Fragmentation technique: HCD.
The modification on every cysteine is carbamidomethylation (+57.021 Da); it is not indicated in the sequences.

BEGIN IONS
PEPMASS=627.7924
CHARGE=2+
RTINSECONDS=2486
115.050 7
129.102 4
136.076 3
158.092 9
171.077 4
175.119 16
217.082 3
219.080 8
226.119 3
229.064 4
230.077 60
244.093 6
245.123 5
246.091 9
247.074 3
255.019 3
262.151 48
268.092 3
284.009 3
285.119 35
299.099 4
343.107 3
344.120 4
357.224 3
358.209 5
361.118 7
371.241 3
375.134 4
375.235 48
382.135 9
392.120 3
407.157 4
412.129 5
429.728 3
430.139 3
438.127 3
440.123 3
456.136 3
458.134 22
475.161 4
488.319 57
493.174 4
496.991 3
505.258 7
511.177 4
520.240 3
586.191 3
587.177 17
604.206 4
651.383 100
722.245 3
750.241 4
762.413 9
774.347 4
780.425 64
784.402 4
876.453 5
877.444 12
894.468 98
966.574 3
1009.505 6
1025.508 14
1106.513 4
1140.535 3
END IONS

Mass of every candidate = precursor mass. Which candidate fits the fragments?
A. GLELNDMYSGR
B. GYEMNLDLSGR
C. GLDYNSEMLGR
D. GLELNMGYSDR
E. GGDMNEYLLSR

GGDMNEYLLSR, choice E. Series b and y, matched ions: 1 for A, 1 for B, 1 for C, 1 for D and 14 for E.

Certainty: high, 99%
Annotation: 115.05 -> b2, 136.08 -> immonium Y, 158.09 -> y1-17, 175.12 -> y1, 219.08 -> int DM-28, 230.08 -> b3, 244.09 -> int NE, 245.12 -> y2-17, 246.09 -> int MN, 247.07 -> int DM, 262.15 -> y2, 343.11 -> b4-18, 357.22 -> y3-18, 358.21 -> y3-17, 361.12 -> b4, 375.13 -> int MNE, 375.24 -> y3, 407.16 -> int NEY, 458.13 -> b5-17, 475.16 -> b5, 488.32 -> y4, 520.24 -> int NEYL, 586.19 -> b6-18, 587.18 -> b6-17, 604.21 -> b6, 651.38 -> y5, 750.24 -> b7-17, 762.41 -> y6-18, 780.43 -> y6, 876.45 -> y7-18, 877.44 -> y7-17, 894.47 -> y7, 1025.51 -> y8, 1140.54 -> y9